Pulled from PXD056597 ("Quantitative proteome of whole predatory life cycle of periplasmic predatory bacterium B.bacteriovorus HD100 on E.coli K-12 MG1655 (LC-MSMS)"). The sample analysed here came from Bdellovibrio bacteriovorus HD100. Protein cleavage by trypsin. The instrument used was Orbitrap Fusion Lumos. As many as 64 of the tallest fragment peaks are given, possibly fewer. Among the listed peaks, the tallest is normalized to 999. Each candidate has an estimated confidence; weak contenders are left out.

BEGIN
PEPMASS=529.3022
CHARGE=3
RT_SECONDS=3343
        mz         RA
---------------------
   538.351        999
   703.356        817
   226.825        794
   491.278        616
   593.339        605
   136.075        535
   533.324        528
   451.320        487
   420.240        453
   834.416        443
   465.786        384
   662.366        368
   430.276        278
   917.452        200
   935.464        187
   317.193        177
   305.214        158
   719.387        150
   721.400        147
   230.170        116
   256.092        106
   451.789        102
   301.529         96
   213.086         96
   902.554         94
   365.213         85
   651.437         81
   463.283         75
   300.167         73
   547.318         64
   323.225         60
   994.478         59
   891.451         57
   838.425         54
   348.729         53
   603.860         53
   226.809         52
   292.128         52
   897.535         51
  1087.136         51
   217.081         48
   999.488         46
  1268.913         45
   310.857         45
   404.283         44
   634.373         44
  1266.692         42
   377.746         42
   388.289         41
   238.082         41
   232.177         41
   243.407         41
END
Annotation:
451.320 y1
538.351 y2
651.437 y3
420.240 b1
533.324 b2
662.366 b3
719.387 b4
834.416 b5
935.464 b6
917.452 b6-H2O
634.373 a3
305.214 cleaved tag
Call: [+304.2071]-DLEGDTLSK[+304.2071] (confident)
Chemical formula: C56[13C]14H118N12[15N]4O24
Theoretical neutral mass: 1584.8856 Da
Error: -0.5 ppm
Protein: Putative LysR-family transcriptional regulator (Bd3712, Q6MH47)
Position in protein: 75-83
Organism: Bdellovibrio bacteriovorus
Observed mass: 1584.885 Da
Stretches of unproven order: none
Another precursor seems to contribute: [+304.2071]-DAPDYQYLAAR (3+, m/z 529.61): y3 317.193, y4 430.276, b2 491.278, y5 593.339, b4 703.356, y6 721.400, b6 994.478, y8 999.488